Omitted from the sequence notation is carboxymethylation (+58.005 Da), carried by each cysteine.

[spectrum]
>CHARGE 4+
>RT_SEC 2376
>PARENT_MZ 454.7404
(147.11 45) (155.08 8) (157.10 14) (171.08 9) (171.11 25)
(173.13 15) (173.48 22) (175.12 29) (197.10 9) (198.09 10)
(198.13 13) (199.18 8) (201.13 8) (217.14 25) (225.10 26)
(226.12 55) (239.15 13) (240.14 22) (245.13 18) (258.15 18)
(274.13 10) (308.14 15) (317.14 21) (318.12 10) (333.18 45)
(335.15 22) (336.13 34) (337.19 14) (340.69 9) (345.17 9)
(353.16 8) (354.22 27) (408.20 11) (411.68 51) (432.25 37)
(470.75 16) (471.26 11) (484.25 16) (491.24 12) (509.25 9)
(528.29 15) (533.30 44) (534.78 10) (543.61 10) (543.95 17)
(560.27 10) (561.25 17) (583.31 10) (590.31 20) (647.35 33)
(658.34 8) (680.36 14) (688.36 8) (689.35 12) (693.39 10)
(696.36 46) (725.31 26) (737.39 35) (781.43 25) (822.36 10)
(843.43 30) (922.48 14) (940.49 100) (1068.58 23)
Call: GLQSHPQKPFYTVGEK (very high)
Elemental formula: C83H126N22O24; Monoisotopic mass: 1814.9315 Da; Precursor error: +0.5 ppm; Bond coverage: 10 of 15; Residues whose order the peaks leave open: G1-L2, Q3-H5, P6-Q7, G14-E15
Fragment matches:
y8	940.49
y6	696.36
y3	333.18
y1	147.11
y5	533.30
y4	432.25
y11++	647.35
y7	843.43
PQK internal	354.22
b2	171.11
y9	1068.58
QSH-H2O internal	335.15
y10-NH3++	590.31
y2-H2O	258.15
y8++	470.75
y8-H2O	922.48
PFY internal	408.20
PFYT internal	509.25
QSH internal	353.16

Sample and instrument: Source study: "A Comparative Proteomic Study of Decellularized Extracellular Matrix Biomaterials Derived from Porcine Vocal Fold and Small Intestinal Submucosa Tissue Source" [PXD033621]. The sample comes from Sus scrofa. Experimental condition: material: small intestinal submucosa; treatment: decellularized (commercial). The protease used was trypsin. Mass spectrometer used: Orbitrap Fusion.